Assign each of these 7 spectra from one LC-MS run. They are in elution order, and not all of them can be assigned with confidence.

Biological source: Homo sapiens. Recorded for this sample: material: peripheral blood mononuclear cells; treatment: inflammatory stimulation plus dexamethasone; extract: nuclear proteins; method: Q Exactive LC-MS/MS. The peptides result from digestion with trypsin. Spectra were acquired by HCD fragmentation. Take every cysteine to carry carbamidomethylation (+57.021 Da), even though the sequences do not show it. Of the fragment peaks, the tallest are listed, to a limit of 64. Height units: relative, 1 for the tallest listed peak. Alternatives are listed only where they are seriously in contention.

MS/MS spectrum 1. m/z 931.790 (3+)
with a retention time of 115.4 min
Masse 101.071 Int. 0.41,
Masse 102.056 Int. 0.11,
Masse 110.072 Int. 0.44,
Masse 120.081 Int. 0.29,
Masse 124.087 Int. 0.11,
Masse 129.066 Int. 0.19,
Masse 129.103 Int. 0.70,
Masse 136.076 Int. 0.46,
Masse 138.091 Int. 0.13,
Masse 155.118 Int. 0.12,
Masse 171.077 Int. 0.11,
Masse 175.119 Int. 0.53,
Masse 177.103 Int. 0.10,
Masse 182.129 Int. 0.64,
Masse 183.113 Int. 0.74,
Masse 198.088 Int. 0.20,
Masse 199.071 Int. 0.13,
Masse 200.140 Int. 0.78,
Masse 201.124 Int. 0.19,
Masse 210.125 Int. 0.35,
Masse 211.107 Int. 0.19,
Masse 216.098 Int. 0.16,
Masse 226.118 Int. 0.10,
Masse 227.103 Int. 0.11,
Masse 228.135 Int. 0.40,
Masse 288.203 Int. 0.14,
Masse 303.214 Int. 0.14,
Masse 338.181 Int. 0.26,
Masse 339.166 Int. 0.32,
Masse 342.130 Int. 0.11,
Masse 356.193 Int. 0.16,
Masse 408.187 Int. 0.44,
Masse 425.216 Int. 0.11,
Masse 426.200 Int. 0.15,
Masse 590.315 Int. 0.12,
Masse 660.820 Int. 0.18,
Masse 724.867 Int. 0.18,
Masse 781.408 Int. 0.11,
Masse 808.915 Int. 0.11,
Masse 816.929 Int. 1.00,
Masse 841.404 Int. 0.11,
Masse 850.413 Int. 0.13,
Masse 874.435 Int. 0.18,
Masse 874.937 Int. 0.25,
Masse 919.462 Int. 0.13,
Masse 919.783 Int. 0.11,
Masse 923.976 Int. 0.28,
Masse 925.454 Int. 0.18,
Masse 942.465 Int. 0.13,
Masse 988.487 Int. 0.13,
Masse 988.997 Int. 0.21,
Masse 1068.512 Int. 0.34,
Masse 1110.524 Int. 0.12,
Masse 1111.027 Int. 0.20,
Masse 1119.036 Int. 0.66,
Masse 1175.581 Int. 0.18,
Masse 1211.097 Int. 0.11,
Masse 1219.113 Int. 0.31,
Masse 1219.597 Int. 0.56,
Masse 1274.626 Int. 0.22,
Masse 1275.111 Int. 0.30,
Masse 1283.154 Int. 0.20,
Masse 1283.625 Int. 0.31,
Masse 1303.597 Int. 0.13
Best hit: QVQSLTCEVDALKGTNESLERQMR selected as M+1
Est. probability: 0.85
Lower-ranked matches: other (0.15)
From protein: Vimentin (VIM, P08670)
Marked peaks: 175.119 [y1], 590.315 [y4], 660.820 [y11^2+], 724.867 [y12^2+], 781.408 [y13^2+], 816.929 [y14^2+], 874.435 [y15^2+], 923.976 [y16^2+], 988.487 [y17^2+], 1068.512 [y18^2+], 1119.036 [y19^2+], 1175.581 [y20^2+], 228.135 [b2], 356.193 [b3], 1303.597 [y11-NH3], 1110.524 [y19-NH3^2+], 1274.626 [y22-NH3^2+], 210.125 [b2-H2O], 211.107 [b2-NH3], 338.181 [b3-H2O], 339.166 [b3-NH3], 425.216 [b4-H2O], 426.200 [b4-NH3], 101.071 [a1], 200.140 [a2], 925.454 [parent-H2O^3+], 183.113 [int SL-H2O], 198.088 [int QS-H2O], 201.124 [int SL], 216.098 [int QS], 102.056 [imm(E)], 874.937 [y15^2+ isotope], 988.997 [y17^2+ isotope], 1111.027 [y19-NH3^2+ isotope]

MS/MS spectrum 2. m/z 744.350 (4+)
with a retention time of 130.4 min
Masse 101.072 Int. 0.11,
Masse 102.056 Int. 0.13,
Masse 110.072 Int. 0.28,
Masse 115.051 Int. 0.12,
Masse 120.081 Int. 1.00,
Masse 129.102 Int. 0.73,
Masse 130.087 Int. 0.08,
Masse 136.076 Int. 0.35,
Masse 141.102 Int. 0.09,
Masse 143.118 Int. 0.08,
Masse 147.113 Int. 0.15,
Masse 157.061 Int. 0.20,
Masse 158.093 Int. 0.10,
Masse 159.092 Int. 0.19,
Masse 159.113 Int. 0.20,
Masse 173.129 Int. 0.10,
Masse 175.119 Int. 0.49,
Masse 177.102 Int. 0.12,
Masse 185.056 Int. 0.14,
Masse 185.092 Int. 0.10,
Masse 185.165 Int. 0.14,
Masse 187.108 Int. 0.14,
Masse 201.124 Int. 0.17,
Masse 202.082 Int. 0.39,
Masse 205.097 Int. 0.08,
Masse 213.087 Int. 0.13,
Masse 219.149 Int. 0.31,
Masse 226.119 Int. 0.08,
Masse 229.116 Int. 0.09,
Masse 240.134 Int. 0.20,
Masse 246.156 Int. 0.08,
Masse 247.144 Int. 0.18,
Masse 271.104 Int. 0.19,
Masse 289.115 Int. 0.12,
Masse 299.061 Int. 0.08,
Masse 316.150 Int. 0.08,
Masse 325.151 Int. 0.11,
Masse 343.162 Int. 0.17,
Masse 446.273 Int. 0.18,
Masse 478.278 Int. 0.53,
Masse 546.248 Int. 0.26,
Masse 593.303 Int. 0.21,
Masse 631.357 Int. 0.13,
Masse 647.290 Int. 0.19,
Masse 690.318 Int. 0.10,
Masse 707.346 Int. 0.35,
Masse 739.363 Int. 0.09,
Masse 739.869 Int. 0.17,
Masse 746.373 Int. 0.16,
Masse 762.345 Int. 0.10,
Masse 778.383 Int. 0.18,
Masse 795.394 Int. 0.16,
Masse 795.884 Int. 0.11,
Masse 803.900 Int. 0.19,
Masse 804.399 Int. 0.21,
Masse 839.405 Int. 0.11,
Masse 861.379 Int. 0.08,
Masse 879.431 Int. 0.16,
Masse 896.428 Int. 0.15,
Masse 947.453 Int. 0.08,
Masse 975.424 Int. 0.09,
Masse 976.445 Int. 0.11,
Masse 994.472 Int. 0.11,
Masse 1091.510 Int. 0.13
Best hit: SNSVEMDWVLKHTGPNSPDTANDGFVR selected as M+1
Est. probability: 0.80
Lower-ranked matches: SNSVEMDWVLKHTGPN[Deamidated]SPDTANDGFVR (0.10)
Deamidation and a 13C precursor both add about 1 Da.
From protein: Heterogeneous nuclear ribonucleoprotein H2 (HNRNPH2, P55795)
Marked peaks, assuming the first: 175.119 [y1], 478.278 [y4], 593.303 [y5], 707.346 [y6], 778.383 [y7], 879.431 [y8], 1091.510 [y10], 202.082 [b2], 289.115 [b3], 158.093 [y1-NH3], 690.318 [y6-NH3], 976.445 [y9-H2O], 185.056 [b2-NH3], 271.104 [b3-H2O], 159.113 [int SV-CO], 177.102 [int GF-CO], 185.092 [int SP], 187.108 [int SV], 205.097 [int GF], 213.087 [int PD], 219.149 [int FV-CO], 247.144 [int FV], 316.150 [int SVE], 102.056 [imm(E)], 110.072 [imm(H)], 120.081 [imm(F)], 159.092 [imm(W)]

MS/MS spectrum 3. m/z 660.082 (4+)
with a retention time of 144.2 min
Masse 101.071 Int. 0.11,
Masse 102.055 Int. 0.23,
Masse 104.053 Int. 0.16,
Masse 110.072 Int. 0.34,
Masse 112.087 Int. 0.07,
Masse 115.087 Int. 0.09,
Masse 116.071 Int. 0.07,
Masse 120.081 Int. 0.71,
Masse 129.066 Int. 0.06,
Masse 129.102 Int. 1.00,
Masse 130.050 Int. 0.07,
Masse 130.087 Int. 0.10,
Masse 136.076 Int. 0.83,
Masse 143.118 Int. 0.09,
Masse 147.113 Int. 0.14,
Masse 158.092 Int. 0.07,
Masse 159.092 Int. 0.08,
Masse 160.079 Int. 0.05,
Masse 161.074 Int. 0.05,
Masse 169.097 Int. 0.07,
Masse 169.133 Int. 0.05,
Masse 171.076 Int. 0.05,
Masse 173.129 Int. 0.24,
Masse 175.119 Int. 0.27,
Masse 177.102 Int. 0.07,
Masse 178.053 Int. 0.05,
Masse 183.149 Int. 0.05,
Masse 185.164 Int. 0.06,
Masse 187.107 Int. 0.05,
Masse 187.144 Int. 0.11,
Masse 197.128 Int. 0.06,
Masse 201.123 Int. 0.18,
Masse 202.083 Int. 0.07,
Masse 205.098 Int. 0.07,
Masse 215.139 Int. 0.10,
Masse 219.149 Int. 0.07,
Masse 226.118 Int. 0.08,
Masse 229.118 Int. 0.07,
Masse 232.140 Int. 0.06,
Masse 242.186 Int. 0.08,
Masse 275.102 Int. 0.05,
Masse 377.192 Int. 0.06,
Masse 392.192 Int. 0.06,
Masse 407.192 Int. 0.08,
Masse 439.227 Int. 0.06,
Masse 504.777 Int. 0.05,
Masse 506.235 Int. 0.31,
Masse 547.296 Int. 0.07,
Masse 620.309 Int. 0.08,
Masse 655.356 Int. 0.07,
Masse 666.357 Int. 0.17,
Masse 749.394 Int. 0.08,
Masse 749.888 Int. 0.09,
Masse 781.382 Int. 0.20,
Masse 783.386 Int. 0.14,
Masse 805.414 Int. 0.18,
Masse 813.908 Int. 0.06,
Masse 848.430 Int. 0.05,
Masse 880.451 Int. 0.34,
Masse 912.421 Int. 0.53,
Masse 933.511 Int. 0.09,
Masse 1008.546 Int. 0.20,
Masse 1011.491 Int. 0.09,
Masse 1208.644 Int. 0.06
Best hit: [Acetyl]-SYGRPPPDVEGMTSLKVDNLTYR
Est. probability: 0.99
Lower-ranked matches: none
From protein: Serine/arginine-rich splicing factor 2 (SRSF2, Q01130)
Marked peaks: 175.119 [y1], 439.227 [y3], 666.357 [y5], 781.382 [y6], 880.451 [y7], 1008.546 [y8], 504.777 [y8^2+], 655.356 [y11^2+], 749.394 [y13^2+], 813.908 [y14^2+], 130.050 [b1], 506.235 [b4], 912.421 [b8], 1011.491 [b9], 158.092 [y1-NH3], 275.102 [b2-H2O], 102.055 [a1], 173.129 [int SL-CO], 187.144 [int LT-CO], 197.128 [int LT-H2O], 201.123 [int SL], 215.139 [int LT], 229.118 [int VE], 242.186 [int LK], 377.192 [int YGR], 407.192 [int PPPD], 104.053 [imm(M)], 112.087 [imm(R-NH3)], 136.076 [imm(Y)], 749.888 [y13^2+ isotope]

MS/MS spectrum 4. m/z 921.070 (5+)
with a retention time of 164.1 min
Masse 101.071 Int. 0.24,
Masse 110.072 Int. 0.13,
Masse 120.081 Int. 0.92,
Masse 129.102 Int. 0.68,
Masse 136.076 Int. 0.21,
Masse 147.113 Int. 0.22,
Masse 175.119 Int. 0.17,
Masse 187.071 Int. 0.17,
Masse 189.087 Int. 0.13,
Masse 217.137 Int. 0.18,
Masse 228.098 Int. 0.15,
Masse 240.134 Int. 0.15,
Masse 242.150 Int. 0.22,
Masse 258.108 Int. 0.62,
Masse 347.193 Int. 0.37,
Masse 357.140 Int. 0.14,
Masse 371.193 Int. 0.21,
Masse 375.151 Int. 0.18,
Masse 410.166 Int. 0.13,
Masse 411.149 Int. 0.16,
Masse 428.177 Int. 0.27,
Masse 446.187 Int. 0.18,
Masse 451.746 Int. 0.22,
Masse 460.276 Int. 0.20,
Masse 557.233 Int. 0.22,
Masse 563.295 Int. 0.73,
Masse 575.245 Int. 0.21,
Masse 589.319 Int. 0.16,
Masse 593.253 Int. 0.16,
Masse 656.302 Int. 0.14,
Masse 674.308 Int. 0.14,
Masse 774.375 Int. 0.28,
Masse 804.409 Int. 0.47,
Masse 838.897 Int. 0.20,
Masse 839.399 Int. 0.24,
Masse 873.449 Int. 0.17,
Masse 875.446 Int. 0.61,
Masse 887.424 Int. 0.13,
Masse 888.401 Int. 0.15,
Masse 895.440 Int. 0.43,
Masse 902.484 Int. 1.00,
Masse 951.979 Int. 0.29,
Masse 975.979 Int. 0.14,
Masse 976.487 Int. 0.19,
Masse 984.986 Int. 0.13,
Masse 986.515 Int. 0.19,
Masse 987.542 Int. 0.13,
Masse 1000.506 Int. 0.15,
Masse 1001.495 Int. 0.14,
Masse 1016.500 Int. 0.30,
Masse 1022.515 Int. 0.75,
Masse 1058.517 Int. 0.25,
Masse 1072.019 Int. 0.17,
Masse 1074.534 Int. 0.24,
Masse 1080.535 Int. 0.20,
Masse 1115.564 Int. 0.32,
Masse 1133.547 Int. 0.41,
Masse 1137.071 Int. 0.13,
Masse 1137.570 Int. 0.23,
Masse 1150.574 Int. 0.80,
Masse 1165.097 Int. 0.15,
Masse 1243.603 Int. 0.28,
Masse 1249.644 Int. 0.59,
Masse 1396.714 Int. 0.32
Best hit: MLQEKQELNEPPKQSTSFLVLQEILESEEKGDPNKPSGFR selected as M+1
Est. probability: 0.75
Lower-ranked matches: MLQEKQELNEPPKQ[Deamidated]STSFLVLQEILESEEKGDPNKPSGFR (0.10); other (0.15)
Deamidation and a 13C precursor both add about 1 Da.
From protein: PDZ and LIM domain protein 1 (PDLIM1, O00151)
Marked peaks, assuming the first: 175.119 [y1], 563.295 [y5], 902.484 [y8], 451.746 [y8^2+], 1074.534 [y10], 774.375 [y14^2+], 838.897 [y15^2+], 895.440 [y16^2+], 951.979 [y17^2+], 1016.500 [y18^2+], 1080.535 [y19^2+], 1137.071 [y20^2+], 887.424 [b7], 1000.506 [b8], 1243.603 [b10], 984.986 [b17^2+], 1058.517 [b18^2+], 1072.019 [y19-NH3^2+], 975.979 [b17-H2O^2+], 976.487 [b17-NH3^2+], 217.137 [a2], 371.193 [int LQE], 101.071 [imm(Q)], 120.081 [imm(F)], 839.399 [y15^2+ isotope], 1137.570 [y20^2+ isotope]

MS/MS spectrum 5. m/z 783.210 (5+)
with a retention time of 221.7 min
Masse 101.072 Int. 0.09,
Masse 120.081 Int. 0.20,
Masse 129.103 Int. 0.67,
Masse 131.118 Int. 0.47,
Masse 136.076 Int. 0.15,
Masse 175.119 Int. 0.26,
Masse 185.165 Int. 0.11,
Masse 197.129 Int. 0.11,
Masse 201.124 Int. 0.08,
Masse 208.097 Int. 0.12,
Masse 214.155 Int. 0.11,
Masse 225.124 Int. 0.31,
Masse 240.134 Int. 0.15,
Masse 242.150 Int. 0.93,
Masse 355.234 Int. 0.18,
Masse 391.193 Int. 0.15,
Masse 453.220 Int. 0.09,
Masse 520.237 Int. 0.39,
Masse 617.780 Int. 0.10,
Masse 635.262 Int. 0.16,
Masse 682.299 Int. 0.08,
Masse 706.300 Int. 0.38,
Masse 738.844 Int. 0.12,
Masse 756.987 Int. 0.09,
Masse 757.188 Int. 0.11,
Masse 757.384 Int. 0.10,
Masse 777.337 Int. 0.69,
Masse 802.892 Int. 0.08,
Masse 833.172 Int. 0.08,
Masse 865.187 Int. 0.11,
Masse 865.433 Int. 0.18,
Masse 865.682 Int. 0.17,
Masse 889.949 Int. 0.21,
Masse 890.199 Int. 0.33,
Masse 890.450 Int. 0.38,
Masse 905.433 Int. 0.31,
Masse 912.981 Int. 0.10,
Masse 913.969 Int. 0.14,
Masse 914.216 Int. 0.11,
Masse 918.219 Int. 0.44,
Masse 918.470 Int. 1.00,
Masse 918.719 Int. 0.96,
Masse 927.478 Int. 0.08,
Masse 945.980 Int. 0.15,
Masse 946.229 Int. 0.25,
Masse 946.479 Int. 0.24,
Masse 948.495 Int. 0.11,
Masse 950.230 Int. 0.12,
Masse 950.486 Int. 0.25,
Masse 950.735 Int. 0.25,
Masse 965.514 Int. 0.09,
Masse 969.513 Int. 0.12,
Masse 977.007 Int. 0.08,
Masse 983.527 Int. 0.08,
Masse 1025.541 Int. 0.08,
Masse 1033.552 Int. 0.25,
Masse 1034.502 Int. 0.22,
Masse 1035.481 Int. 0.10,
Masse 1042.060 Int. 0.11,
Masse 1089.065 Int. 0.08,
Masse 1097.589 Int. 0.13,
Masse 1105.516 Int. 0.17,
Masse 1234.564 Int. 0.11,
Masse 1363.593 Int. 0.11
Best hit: IQLVEEELDRAQERLATALQKLEEAEKAADESER selected as M+1
Est. probability: 0.90
Lower-ranked matches: none
Marked peaks: 175.119 [y1], 391.193 [y3], 520.237 [y4], 635.262 [y5], 706.300 [y6], 777.337 [y7], 905.433 [y8], 453.220 [y8^2+], 1105.516 [y10], 1234.564 [y11], 617.780 [y11^2+], 1363.593 [y12], 682.299 [y12^2+], 738.844 [y13^2+], 802.892 [y14^2+], 242.150 [b2], 355.234 [b3], 1033.552 [b18^2+], 225.124 [b2-NH3], 214.155 [a2], 101.072 [imm(Q)]

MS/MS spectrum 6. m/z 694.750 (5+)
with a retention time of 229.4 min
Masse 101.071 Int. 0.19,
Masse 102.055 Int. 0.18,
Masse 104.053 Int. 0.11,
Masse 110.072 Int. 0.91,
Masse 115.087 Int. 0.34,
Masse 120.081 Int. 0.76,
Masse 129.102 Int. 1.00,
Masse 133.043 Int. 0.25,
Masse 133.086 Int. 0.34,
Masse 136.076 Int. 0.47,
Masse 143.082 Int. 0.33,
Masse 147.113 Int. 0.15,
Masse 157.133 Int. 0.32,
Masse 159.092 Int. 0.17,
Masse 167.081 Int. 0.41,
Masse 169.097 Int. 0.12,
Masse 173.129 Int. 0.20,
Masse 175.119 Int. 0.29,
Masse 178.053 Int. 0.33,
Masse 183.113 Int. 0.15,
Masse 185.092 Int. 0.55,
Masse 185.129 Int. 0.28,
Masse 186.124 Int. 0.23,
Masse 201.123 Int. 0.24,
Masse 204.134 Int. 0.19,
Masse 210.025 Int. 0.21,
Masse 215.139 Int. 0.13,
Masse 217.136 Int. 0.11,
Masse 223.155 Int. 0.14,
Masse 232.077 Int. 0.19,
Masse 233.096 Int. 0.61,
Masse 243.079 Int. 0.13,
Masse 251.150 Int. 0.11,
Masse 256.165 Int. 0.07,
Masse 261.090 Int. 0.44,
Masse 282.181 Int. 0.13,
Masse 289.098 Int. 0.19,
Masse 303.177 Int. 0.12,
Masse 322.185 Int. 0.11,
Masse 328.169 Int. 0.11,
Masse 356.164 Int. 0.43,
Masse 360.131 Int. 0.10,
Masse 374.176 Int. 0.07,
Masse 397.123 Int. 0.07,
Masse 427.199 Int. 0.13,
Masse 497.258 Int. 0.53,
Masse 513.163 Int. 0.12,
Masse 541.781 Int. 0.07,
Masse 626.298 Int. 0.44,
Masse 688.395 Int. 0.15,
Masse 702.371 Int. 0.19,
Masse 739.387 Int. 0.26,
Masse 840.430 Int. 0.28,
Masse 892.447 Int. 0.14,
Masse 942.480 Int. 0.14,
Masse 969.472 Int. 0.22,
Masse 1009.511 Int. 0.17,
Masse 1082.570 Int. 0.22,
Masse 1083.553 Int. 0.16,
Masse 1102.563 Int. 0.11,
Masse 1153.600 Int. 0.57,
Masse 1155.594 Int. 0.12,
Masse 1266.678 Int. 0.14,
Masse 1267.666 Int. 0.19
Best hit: EMLAAACQMFLGKTEAEIAHIALETLEGHQR selected as M+1
Est. probability: 0.90
Lower-ranked matches: none
From protein: Flotillin-1 (FLOT1, O75955)
Marked peaks: 175.119 [y1], 303.177 [y2], 497.258 [y4], 626.298 [y5], 739.387 [y6], 840.430 [y7], 969.472 [y8], 1082.570 [y9], 541.781 [y9^2+], 1153.600 [y10], 1266.678 [y11], 702.371 [y12^2+], 1009.511 [y18^2+], 261.090 [b2], 374.176 [b3], 243.079 [b2-H2O], 356.164 [b3-H2O], 427.199 [b4-H2O], 102.055 [a1], 233.096 [a2], 115.087 [int AA-CO], 143.082 [int AA], 157.133 [int LA-CO], 185.129 [int LA], 186.124 [int GK], 215.139 [int TL], 223.155 [int HI-CO], 232.077 [int AC], 251.150 [int HI], 256.165 [int LAA], 289.098 [int CQ], 322.185 [int IAH], 360.131 [int ACQ], 101.071 [imm(Q)], 104.053 [imm(M)], 110.072 [imm(H)], 120.081 [imm(F)], 133.043 [imm(C(cam))]

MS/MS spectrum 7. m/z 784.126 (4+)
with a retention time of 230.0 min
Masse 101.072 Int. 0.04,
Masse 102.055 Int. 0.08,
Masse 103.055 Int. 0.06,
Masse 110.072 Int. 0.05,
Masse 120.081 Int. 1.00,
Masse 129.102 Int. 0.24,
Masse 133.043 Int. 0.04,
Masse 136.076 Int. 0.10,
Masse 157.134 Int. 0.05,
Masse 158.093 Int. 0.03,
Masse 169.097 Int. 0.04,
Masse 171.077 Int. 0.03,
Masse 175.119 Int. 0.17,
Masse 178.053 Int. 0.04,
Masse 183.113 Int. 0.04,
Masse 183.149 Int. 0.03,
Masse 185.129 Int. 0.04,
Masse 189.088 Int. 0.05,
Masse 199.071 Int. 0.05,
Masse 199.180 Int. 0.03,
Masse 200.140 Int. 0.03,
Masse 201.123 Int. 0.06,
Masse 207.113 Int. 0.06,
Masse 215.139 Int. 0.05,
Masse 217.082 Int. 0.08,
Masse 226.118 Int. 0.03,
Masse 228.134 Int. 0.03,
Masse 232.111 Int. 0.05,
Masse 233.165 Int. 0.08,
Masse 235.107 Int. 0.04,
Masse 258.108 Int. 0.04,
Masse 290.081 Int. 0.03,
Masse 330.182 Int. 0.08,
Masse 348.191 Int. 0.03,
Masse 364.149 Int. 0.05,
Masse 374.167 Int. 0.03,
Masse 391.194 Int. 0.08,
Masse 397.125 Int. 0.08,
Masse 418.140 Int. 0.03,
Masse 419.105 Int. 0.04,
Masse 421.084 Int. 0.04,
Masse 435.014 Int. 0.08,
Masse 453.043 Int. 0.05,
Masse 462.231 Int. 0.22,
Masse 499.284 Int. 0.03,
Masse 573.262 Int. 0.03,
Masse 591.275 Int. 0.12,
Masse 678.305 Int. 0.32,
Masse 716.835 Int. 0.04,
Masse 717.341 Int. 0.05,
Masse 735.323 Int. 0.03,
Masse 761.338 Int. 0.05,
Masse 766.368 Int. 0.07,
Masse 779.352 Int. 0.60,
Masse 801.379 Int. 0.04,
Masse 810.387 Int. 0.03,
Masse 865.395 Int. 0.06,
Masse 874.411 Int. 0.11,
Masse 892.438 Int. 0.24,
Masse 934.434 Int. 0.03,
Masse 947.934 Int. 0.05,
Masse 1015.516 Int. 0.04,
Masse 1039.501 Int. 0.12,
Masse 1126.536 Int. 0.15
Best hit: IAKDAKECVQECVSEFISFITSEASER
Est. probability: 0.99
Lower-ranked matches: none
From protein: Nuclear transcription factor Y subunit beta (NFYB, P25208)
Marked peaks: 175.119 [y1], 391.194 [y3], 462.231 [y4], 591.275 [y5], 678.305 [y6], 779.352 [y7], 892.438 [y8], 1039.501 [y9], 1126.536 [y10], 185.129 [b2], 499.284 [b5], 1015.516 [b9], 716.835 [b12^2+], 766.368 [b13^2+], 874.411 [b15^2+], 947.934 [b16^2+], 158.093 [y1-NH3], 374.167 [y3-NH3], 573.262 [y5-H2O], 761.338 [y7-H2O], 801.379 [b14-NH3^2+], 865.395 [b15-H2O^2+], 157.134 [a2], 171.077 [int TS-H2O], 183.113 [int IS-H2O], 189.088 [int TS], 199.071 [int SE-H2O], 200.140 [int AK], 201.123 [int IS], 207.113 [int SF-CO], 215.139 [int IT], 217.082 [int SE], 228.134 [int VQ], 235.107 [int SF], 258.108 [int QE], 290.081 [int EC], 330.182 [int FIS-H2O], 348.191 [int FIS], 364.149 [int SEF], 418.140 [int QEC], 101.072 [imm(Q)], 102.055 [imm(E)], 120.081 [imm(F)], 133.043 [imm(C(cam))], 717.341 [b12^2+ isotope]